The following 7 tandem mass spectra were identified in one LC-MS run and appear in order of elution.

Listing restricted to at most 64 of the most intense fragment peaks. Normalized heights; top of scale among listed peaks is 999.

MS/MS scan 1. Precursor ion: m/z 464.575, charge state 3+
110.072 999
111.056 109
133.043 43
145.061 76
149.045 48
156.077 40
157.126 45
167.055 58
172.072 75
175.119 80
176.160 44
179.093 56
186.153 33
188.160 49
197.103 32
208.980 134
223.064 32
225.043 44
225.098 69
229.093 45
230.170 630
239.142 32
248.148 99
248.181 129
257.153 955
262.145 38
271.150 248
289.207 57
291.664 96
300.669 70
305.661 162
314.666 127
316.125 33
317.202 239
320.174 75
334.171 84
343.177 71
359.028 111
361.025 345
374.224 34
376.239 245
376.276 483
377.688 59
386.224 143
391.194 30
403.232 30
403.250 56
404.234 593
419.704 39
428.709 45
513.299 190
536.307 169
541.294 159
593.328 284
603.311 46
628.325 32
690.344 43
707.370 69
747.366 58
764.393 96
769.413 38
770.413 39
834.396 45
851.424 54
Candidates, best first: {"(tmt)-SSHSGNGC(cam)K(tmt)": "confident"}
Mods: a TMT 6/10/11-plex tag on the N-terminus, carbamidomethylation on C8 and a TMT 6/10/11-plex tag on K9
Assignments:
110.072 999 imm(H)
111.056 109 ?
133.043 43 imm(C(cam))
145.061 76 int SG
149.045 48 ?
156.077 40 ?
157.126 45 ?
167.055 58 ?
172.072 75 int GN
175.119 80 ?
176.160 44 ?
179.093 56 ?
186.153 33 ?
188.160 49 ?
197.103 32 int SH-CO
208.980 134 ?
223.064 32 ?
225.043 44 ?
225.098 69 int SH
229.093 45 int GNG
230.170 630 cleaved tag
239.142 32 ?
248.148 99 ?
248.181 129 ?
257.153 955 ?
262.145 38 b3-H2O++
271.150 248 b3++
289.207 57 a1+
291.664 96 ?
300.669 70 ?
305.661 162 b4-H2O++
314.666 127 b4++
316.125 33 int SGNG
317.202 239 b1+
320.174 75 ?
334.171 84 b5-H2O++
343.177 71 b5++
359.028 111 ?
361.025 345 ?
374.224 34 ?
376.239 245 a2+
376.276 483 y1+
377.688 59 ?
386.224 143 b2-H2O+
391.194 30 b6-H2O++
403.232 30 ?
403.250 56 ?
404.234 593 b2+
419.704 39 b7-H2O++
428.709 45 b7++
513.299 190 a3+
536.307 169 y2+
541.294 159 b3+
593.328 284 y3+
603.311 46 ?
628.325 32 b4+
690.344 43 y4-NH3+
707.370 69 y4+
747.366 58 y5-NH3+
764.393 96 y5+
769.413 38 ?
770.413 39 ?
834.396 45 y6-NH3+
851.424 54 y6+

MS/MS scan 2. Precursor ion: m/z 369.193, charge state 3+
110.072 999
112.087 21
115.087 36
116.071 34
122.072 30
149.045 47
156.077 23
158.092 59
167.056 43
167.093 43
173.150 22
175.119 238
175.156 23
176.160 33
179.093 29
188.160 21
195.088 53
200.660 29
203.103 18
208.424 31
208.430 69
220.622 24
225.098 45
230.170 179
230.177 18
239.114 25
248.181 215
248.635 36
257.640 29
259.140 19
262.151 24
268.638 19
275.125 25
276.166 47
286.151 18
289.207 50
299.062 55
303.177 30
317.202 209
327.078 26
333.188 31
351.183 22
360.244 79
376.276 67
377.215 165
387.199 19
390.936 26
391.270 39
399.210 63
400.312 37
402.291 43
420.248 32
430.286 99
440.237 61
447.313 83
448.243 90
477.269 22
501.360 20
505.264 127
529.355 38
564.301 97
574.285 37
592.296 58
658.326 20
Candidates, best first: {"(tmt)-SMGSHTTR": "confident"}
Mods: a TMT 6/10/11-plex tag on the N-terminus
Assignments:
110.072 999 imm(H)
112.087 21 imm(R-NH3)
115.087 36 ?
116.071 34 ?
122.072 30 ?
149.045 47 ?
156.077 23 ?
158.092 59 y1-NH3+
167.056 43 ?
167.093 43 ?
173.150 22 ?
175.119 238 y1+
175.156 23 ?
176.160 33 ?
179.093 29 ?
188.160 21 ?
195.088 53 ?
200.660 29 ?
203.103 18 int TT
208.424 31 ?
208.430 69 ?
220.622 24 ?
225.098 45 int SH
230.170 179 cleaved tag
230.177 18 ?
239.114 25 int HT
248.181 215 ?
248.635 36 y4-H2O++
257.640 29 y4++
259.140 19 y2-NH3+
262.151 24 ?
268.638 19 ?
275.125 25 ?
276.166 47 y2+
286.151 18 ?
289.207 50 a1+
299.062 55 ?
303.177 30 ?
317.202 209 b1+
327.078 26 ?
333.188 31 ?
351.183 22 ?
360.244 79 ?
376.276 67 ?
377.215 165 y3+
387.199 19 ?
390.936 26 ?
391.270 39 ?
399.210 63 ?
400.312 37 ?
402.291 43 ?
420.248 32 a2+
430.286 99 ?
440.237 61 ?
447.313 83 ?
448.243 90 b2+
477.269 22 a3+
501.360 20 ?
505.264 127 b3+
529.355 38 ?
564.301 97 a4+
574.285 37 b4-H2O+
592.296 58 b4+
658.326 20 y6+

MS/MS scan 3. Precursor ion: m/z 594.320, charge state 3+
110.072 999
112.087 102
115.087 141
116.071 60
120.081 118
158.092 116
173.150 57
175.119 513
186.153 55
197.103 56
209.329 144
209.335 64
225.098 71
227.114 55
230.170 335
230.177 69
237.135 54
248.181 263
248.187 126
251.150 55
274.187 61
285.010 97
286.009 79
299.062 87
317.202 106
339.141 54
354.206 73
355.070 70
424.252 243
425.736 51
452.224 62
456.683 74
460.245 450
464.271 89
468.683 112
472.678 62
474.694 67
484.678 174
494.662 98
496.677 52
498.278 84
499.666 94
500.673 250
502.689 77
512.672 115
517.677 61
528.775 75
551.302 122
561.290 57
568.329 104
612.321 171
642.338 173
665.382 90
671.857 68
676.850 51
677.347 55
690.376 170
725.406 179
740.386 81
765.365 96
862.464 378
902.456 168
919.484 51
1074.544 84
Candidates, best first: {"(tmt)-SFSRPDHLNSHVR": "confident"}
Mods: a TMT 6/10/11-plex tag on the N-terminus
Assignments:
110.072 999 imm(H)
112.087 102 imm(R-NH3)
115.087 141 ?
116.071 60 ?
120.081 118 imm(F)
158.092 116 y1-NH3+
173.150 57 ?
175.119 513 y1+
186.153 55 ?
197.103 56 int SH-CO
209.329 144 ?
209.335 64 ?
225.098 71 int SH
227.114 55 ?
230.170 335 cleaved tag
230.177 69 ?
237.135 54 int HV
248.181 263 ?
248.187 126 ?
251.150 55 int HL
274.187 61 y2+
285.010 97 ?
286.009 79 ?
299.062 87 ?
317.202 106 b1+
339.141 54 int NSH
354.206 73 b4++
355.070 70 ?
424.252 243 ?
425.736 51 ?
452.224 62 int HLNS
456.683 74 ?
460.245 450 b6++
464.271 89 b2+
468.683 112 ?
472.678 62 ?
474.694 67 ?
484.678 174 ?
494.662 98 ?
496.677 52 ?
498.278 84 y4+
499.666 94 ?
500.673 250 ?
502.689 77 ?
512.672 115 ?
517.677 61 ?
528.775 75 b7++
551.302 122 b3+
561.290 57 ?
568.329 104 ?
612.321 171 y5+
642.338 173 b9++
665.382 90 ?
671.857 68 ?
676.850 51 b10-H2O++
677.347 55 b10-NH3++
690.376 170 b4-NH3+
725.406 179 y6+
740.386 81 ?
765.365 96 ?
862.464 378 y7+
902.456 168 b6-NH3+
919.484 51 b6+
1074.544 84 y9+

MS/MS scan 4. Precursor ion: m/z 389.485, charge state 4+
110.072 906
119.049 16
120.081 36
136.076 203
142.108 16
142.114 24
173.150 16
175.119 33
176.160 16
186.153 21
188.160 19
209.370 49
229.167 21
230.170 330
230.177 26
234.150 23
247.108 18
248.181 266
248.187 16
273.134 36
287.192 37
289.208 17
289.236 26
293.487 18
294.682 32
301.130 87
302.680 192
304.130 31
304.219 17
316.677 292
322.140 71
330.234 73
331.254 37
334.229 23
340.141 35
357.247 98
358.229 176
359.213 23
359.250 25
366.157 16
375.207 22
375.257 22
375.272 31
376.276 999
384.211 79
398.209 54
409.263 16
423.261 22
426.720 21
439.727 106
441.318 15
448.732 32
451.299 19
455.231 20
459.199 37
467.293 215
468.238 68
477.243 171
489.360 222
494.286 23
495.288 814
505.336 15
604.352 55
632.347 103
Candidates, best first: {"(tmt)-GAHHYTGLLK(tmt)": "confident"}
Mods: a TMT 6/10/11-plex tag on the N-terminus and a TMT 6/10/11-plex tag on K10
Assignments:
110.072 906 imm(H)
119.049 16 ?
120.081 36 ?
136.076 203 imm(Y)
142.108 16 ?
142.114 24 ?
173.150 16 ?
175.119 33 ?
176.160 16 ?
186.153 21 ?
188.160 19 ?
209.370 49 ?
229.167 21 ?
230.170 330 cleaved tag
230.177 26 ?
234.150 23 ?
247.108 18 ?
248.181 266 ?
248.187 16 ?
273.134 36 int HY-CO
287.192 37 b1+
289.208 17 ?
289.236 26 ?
293.487 18 ?
294.682 32 ?
301.130 87 int HY
302.680 192 ?
304.130 31 int YTG-H2O
304.219 17 ?
316.677 292 b4++
322.140 71 int YTG
330.234 73 y4++
331.254 37 ?
334.229 23 ?
340.141 35 ?
357.247 98 ?
358.229 176 b2+
359.213 23 ?
359.250 25 y1-NH3+
366.157 16 ?
375.207 22 ?
375.257 22 ?
375.272 31 ?
376.276 999 y1+
384.211 79 ?
398.209 54 b5++
409.263 16 ?
423.261 22 ?
426.720 21 ?
439.727 106 b6-H2O++
441.318 15 ?
448.732 32 b6++
451.299 19 ?
455.231 20 ?
459.199 37 int HYTG
467.293 215 a3+
468.238 68 b7-H2O++
477.243 171 b7++
489.360 222 y2+
494.286 23 ?
495.288 814 b3+
505.336 15 ?
604.352 55 a4+
632.347 103 b4+

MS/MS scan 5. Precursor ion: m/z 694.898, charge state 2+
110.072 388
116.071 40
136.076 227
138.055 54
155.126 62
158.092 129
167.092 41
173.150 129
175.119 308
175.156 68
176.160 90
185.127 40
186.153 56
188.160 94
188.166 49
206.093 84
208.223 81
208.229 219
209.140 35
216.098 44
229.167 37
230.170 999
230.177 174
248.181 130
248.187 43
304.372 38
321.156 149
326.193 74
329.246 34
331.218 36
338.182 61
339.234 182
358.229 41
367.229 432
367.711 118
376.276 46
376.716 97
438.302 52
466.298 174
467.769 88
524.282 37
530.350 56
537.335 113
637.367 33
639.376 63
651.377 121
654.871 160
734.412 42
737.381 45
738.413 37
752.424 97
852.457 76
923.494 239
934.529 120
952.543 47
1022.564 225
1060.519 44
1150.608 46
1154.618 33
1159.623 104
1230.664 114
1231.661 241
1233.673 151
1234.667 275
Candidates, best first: {"(tmt)-HVANTLSVYR": "confident"}
Mods: a TMT 6/10/11-plex tag on the N-terminus
Assignments:
110.072 388 imm(H)
116.071 40 ?
136.076 227 imm(Y)
138.055 54 ?
155.126 62 ?
158.092 129 y1-NH3+
167.092 41 ?
173.150 129 ?
175.119 308 y1+
175.156 68 ?
176.160 90 ?
185.127 40 ?
186.153 56 ?
188.160 94 ?
188.166 49 ?
206.093 84 ?
208.223 81 ?
208.229 219 ?
209.140 35 ?
216.098 44 int NT
229.167 37 ?
230.170 999 cleaved tag
230.177 174 ?
248.181 130 ?
248.187 43 ?
304.372 38 ?
321.156 149 y2-NH3+
326.193 74 ?
329.246 34 ?
331.218 36 ?
338.182 61 y2+
339.234 182 a1+
358.229 41 ?
367.229 432 b1+
367.711 118 b5-H2O++
376.276 46 ?
376.716 97 b5++
438.302 52 a2+
466.298 174 b2+
467.769 88 b7-H2O++
524.282 37 y4+
530.350 56 ?
537.335 113 b3+
637.367 33 y5+
639.376 63 ?
651.377 121 b4+
654.871 160 ?
734.412 42 b5-H2O+
737.381 45 ?
738.413 37 y6+
752.424 97 b5+
852.457 76 y7+
923.494 239 y8+
934.529 120 b7-H2O+
952.543 47 b7+
1022.564 225 y9+
1060.519 44 ?
1150.608 46 ?
1154.618 33 ?
1159.623 104 ?
1230.664 114 ?
1231.661 241 ?
1233.673 151 ?
1234.667 275 ?

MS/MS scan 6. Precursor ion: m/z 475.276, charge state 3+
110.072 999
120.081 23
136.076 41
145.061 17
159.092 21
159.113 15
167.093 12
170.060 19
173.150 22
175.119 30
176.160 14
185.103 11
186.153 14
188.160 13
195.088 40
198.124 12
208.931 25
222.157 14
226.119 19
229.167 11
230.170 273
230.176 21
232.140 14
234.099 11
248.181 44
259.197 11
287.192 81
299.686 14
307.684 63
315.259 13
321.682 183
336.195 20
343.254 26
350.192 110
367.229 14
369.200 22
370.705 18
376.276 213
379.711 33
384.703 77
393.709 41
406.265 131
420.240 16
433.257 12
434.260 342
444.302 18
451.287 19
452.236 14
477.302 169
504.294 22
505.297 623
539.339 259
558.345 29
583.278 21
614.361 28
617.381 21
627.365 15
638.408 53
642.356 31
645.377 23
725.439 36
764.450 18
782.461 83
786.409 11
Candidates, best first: {"(tmt)-GFAHGSVYK(tmt)": "confident"}
Mods: a TMT 6/10/11-plex tag on the N-terminus and a TMT 6/10/11-plex tag on K9
Assignments:
110.072 999 imm(H)
120.081 23 imm(F)
136.076 41 imm(Y)
145.061 17 int GS
159.092 21 ?
159.113 15 ?
167.093 12 int HG-CO
170.060 19 ?
173.150 22 ?
175.119 30 ?
176.160 14 ?
185.103 11 ?
186.153 14 ?
188.160 13 ?
195.088 40 int HG
198.124 12 ?
208.931 25 ?
222.157 14 ?
226.119 19 ?
229.167 11 ?
230.170 273 cleaved tag
230.176 21 ?
232.140 14 ?
234.099 11 ?
248.181 44 ?
259.197 11 a1+
287.192 81 b1+
299.686 14 ?
307.684 63 ?
315.259 13 ?
321.682 183 b4++
336.195 20 ?
343.254 26 ?
350.192 110 b5++
367.229 14 ?
369.200 22 ?
370.705 18 ?
376.276 213 y1+
379.711 33 ?
384.703 77 b6-H2O++
393.709 41 b6++
406.265 131 a2+
420.240 16 ?
433.257 12 ?
434.260 342 b2+
444.302 18 ?
451.287 19 ?
452.236 14 ?
477.302 169 a3+
504.294 22 ?
505.297 623 b3+
539.339 259 y2+
558.345 29 ?
583.278 21 ?
614.361 28 a4+
617.381 21 ?
627.365 15 ?
638.408 53 y3+
642.356 31 b4+
645.377 23 ?
725.439 36 y4+
764.450 18 y5-H2O+
782.461 83 y5+
786.409 11 b6+

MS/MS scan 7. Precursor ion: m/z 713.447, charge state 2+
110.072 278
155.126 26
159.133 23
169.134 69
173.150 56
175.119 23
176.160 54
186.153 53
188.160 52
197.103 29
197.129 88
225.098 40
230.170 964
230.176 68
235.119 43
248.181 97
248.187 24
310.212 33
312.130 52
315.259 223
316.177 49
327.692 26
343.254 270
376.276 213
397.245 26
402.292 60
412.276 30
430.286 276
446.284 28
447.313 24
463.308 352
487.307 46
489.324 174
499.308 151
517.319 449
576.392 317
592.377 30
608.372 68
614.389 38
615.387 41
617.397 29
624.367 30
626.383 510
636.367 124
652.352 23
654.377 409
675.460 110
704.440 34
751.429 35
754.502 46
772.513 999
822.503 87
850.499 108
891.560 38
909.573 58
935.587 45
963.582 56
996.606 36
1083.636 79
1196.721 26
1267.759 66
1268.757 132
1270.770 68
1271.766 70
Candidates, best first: {"(tmt)-LSSHPVLSK(tmt)": "confident"}
Mods: a TMT 6/10/11-plex tag on the N-terminus and a TMT 6/10/11-plex tag on K9
Assignments:
110.072 278 imm(H)
155.126 26 ?
159.133 23 ?
169.134 69 int PV-CO
173.150 56 ?
175.119 23 ?
176.160 54 ?
186.153 53 ?
188.160 52 ?
197.103 29 int SH-CO
197.129 88 int PV
225.098 40 int SH
230.170 964 cleaved tag
230.176 68 ?
235.119 43 int HP
248.181 97 ?
248.187 24 ?
310.212 33 int PVL
312.130 52 int SSH
315.259 223 a1+
316.177 49 ?
327.692 26 b4++
343.254 270 b1+
376.276 213 y1+
397.245 26 int PVLS
402.292 60 a2+
412.276 30 b2-H2O+
430.286 276 b2+
446.284 28 y2-NH3+
447.313 24 ?
463.308 352 y2+
487.307 46 ?
489.324 174 a3+
499.308 151 b3-H2O+
517.319 449 b3+
576.392 317 y3+
592.377 30 ?
608.372 68 ?
614.389 38 ?
615.387 41 ?
617.397 29 ?
624.367 30 ?
626.383 510 a4+
636.367 124 b4-H2O+
652.352 23 ?
654.377 409 b4+
675.460 110 y4+
704.440 34 parent-H2O++
751.429 35 b5+
754.502 46 y5-H2O+
772.513 999 y5+
822.503 87 a6+
850.499 108 b6+
891.560 38 y6-H2O+
909.573 58 y6+
935.587 45 a7+
963.582 56 b7+
996.606 36 y7+
1083.636 79 y8+
1196.721 26 ?
1267.759 66 ?
1268.757 132 ?
1270.770 68 ?
1271.766 70 ?

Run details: The sample under study is from Homo sapiens. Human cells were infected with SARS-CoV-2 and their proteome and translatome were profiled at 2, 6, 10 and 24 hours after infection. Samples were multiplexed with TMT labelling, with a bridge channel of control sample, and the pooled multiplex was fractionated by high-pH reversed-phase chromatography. Experimental condition: run type: fraction series; material: cells; fraction: 8. The enzyme used for digestion was trypsin. How were the spectra acquired? On Q Exactive HF, using HCD.